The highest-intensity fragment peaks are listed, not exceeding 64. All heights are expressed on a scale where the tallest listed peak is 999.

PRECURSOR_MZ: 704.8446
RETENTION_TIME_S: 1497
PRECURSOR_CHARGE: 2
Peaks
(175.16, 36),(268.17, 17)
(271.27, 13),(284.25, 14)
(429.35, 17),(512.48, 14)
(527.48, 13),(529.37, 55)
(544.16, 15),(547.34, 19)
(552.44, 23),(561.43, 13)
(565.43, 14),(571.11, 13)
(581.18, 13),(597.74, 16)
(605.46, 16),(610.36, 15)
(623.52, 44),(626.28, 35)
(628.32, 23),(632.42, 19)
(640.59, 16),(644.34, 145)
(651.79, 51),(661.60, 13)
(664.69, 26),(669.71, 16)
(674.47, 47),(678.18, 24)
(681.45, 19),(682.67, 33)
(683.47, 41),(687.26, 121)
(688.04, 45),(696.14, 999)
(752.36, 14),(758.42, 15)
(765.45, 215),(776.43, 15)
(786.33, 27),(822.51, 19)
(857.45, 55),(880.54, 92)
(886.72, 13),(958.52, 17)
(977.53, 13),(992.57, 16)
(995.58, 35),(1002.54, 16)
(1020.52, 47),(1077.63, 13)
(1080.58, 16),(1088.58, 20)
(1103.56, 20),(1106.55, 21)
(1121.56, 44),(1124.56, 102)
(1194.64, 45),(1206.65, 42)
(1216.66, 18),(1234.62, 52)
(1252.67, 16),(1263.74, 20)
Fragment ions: 175.16 is y1 +R; 552.44 is y4 +YTL; 623.52 is y5 +A; 765.45 is y7 +AA; 880.54 is y8 +D; 995.58 is y9 +D; 1124.56 is y10 +E; 529.37 is b4; 644.34 is b5 +D; 786.33 is b7 +AA; 857.45 is b8 +A; 1020.52 is b9 +Y; 1121.56 is b10 +T; 1234.62 is b11 +L; 1106.55 is y10-H2O; 1263.74 is y11-NH3; 626.28 is b5-H2O; 1103.56 is b10-H2O; 1206.65 is a11; 696.14 is parent-H2O++
Best candidate: QREDDAAAYTLR (99%)
Modifications: none; Molecular formula: C58H93N19O22; Precursor mass error: +0.3 ppm; Precursor neutral mass: 1407.675 Da; Order not shown by the fragments: Q1-R2

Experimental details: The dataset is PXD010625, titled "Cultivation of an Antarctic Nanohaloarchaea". Sample conditions: run type: fraction series; organism: Candidatus Nanohaloarchaeum antarcticus with Halorubrum lacusprofundi (enrichment co-culture); material: cells (whole cell protein extract); extract: SDS-PAGE gel slice, in-gel trypsin digest; fraction: gel slice 95-175 kDa. Proteins were proteolysed with trypsin. Acquired on Orbitrap Fusion Lumos. The fragment scans are low resolution (about ±0.5 m/z).